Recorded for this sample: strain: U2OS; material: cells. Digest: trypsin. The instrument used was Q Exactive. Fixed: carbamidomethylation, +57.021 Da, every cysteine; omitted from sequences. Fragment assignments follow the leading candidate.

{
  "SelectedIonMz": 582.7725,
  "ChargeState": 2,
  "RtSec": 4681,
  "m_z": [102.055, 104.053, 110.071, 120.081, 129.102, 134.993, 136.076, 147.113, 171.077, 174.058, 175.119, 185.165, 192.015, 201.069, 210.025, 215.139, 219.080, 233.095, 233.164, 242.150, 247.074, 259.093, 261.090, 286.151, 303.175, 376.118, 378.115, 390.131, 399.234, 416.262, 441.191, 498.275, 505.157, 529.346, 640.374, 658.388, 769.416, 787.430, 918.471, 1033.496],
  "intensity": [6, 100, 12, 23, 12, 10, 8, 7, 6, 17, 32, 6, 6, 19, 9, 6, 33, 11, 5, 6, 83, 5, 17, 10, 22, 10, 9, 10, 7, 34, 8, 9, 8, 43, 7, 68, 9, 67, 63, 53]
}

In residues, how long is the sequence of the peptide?
Peptide length = 9 residues.

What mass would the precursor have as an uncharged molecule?
A neutral mass of 1163.530 Da follows from (m/z − 1.00728) × 2.

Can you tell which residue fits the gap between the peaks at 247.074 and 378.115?
The gap equals 131.041 and corresponds to methionine (M), which has a residue mass of 131.040.

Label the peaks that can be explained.
175.119 -> y1, 303.175 -> y2, 416.262 -> y3, 529.346 -> y4, 658.388 -> y5, 787.430 -> y6, 918.471 -> y7, 1033.496 -> y8, 247.074 -> b2, 378.115 -> b3, 286.151 -> y2-NH3, 399.234 -> y3-NH3, 640.374 -> y5-H2O, 769.416 -> y6-H2O, 219.080 -> a2, 233.095 -> internal ME-CO, 242.150 -> internal IQ, 259.093 -> internal EE, 261.090 -> internal ME, 376.118 -> internal DME, 390.131 -> internal MEE, 505.157 -> internal DMEE, 102.055 -> E immonium, 104.053 -> M immonium

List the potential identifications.
MDMEEIIQR - 0.99

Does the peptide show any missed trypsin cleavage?
There are none.

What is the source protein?
Polyadenylate-binding protein-interacting protein 1 (PAIP1, Q9H074), residues 340 to 348.

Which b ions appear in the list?
b2 and b3.